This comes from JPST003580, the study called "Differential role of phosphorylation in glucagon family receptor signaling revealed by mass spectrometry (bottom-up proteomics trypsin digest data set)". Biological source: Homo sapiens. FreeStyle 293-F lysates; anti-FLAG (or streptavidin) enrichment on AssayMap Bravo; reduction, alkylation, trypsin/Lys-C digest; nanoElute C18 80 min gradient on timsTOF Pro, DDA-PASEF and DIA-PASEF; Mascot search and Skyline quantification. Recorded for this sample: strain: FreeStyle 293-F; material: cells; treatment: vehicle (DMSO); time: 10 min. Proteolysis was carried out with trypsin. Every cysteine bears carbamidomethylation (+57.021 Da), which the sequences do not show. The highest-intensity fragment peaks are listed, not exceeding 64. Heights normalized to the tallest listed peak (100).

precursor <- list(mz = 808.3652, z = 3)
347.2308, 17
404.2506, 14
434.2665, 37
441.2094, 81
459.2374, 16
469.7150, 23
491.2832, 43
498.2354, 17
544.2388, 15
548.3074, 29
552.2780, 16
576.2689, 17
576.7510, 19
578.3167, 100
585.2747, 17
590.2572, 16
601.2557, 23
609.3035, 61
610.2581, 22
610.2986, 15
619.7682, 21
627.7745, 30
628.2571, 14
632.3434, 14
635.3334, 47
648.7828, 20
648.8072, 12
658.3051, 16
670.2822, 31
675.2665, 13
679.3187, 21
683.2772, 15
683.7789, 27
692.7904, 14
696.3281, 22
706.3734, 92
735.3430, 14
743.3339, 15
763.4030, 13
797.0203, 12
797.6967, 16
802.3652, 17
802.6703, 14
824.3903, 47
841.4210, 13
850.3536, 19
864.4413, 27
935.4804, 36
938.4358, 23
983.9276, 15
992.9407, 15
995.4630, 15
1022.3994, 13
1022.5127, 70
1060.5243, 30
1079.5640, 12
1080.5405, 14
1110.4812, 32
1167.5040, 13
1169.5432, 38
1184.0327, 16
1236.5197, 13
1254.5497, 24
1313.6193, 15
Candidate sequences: none found